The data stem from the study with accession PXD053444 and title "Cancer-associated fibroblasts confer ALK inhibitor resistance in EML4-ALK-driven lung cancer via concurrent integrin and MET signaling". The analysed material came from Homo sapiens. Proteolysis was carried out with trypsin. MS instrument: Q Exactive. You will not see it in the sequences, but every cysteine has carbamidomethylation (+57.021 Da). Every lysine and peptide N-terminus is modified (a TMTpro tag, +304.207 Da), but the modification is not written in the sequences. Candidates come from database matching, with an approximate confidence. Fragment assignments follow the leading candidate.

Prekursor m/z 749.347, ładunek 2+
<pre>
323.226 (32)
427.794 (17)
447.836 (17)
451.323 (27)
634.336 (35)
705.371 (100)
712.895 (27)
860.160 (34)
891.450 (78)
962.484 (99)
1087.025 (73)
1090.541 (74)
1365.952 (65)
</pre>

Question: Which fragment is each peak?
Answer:
634.336 → b3+ +AEE
705.371 → b4+ +A
891.450 → b5+ +W
962.484 → b6+ +A
1090.541 → b7+ +Q

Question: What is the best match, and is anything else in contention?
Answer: AEEAWAQMEE
Posterior probability: 0.99